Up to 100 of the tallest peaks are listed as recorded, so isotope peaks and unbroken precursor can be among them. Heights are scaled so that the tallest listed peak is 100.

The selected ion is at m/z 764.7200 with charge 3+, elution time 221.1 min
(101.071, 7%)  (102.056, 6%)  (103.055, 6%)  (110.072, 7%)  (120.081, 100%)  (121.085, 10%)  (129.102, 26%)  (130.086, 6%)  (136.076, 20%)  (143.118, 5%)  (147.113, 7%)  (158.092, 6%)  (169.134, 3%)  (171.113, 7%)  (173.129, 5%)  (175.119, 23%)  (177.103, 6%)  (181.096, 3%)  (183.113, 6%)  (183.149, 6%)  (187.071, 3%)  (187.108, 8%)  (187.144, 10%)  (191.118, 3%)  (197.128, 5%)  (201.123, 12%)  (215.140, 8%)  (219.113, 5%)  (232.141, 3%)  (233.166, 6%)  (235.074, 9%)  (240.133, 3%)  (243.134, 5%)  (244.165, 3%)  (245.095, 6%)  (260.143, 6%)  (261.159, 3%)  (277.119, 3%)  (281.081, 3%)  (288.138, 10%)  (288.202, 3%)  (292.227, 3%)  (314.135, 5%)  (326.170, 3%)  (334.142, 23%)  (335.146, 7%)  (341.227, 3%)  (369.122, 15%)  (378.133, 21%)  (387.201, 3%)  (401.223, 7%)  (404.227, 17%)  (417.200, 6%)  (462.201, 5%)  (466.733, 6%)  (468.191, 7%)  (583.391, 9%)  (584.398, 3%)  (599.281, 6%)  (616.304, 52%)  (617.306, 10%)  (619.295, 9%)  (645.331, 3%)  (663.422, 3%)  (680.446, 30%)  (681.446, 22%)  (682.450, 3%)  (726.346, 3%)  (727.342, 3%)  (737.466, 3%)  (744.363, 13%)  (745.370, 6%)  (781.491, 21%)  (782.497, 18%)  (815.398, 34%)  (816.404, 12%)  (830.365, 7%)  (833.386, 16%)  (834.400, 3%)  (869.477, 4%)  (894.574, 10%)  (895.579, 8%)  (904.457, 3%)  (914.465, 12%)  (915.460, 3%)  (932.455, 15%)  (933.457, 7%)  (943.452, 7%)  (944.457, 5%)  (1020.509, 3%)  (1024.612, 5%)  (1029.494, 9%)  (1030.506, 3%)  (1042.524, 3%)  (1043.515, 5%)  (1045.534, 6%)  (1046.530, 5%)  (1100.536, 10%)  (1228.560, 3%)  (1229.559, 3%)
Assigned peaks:
- y1, 175.12
- y3, 404.23
- y5, 616.30
- y6, 744.36
- y7, 815.40
- y8, 914.47
- y9, 1029.49
- y10, 1100.54
- b2, 288.14
- b3, 401.22
- b5, 619.30
- b7, 833.39
- b8, 932.46
- b9, 1045.53
- y1-17, 158.09
- y3-17, 387.20
- y5-17, 599.28
- y6-18, 726.35
- y6-17, 727.34
- a2, 260.14
- a8, 904.46
- internal VA-28, 143.12
- internal VA, 171.11
- internal AD, 187.07
- internal FA-28, 191.12
- internal FA, 219.11
- internal IF-28, 233.17
- internal IF, 261.16
- internal FAD, 334.14
- Imm-Q, 101.07
- Imm-F, 120.08
- Imm-F 13C, 121.09
- internal FAD 13C, 335.15
- y5 13C, 617.31
- y6 13C, 745.37
- y7 13C, 816.40
- y8 13C, 915.46
- b8 13C, 933.46
- y9 13C, 1030.51
- b9 13C, 1046.53
Shortlist:
1. [Carbamyl]-MLIAM[Oxidation]VDVIFADVAQPDQTR (confidence 99%)
Elemental formula: C99H162N26O32S2
Precursor error: +4.0 ppm
Bond coverage: 14 of 19
Protein: rRNA 2'-O-methyltransferase fibrillarin (FBL, P22087)
Location: 225-244
Taxon: Homo sapiens
Measured neutral mass: 2291.138 Da
Residues whose order the peaks leave open: M1-L2, A4-M5, V6-D7, P16-D17, Q18-T19

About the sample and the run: The biological source of the sample is Homo sapiens. Sample conditions: strain: primary human umbilical vein endothelial cells (HUVEC); material: cells; extract: nuclear protein fraction; treatment: untreated control; method: Q Exactive, data-dependent label-free. The proteins were cleaved with trypsin. Ion dissociation was performed by HCD.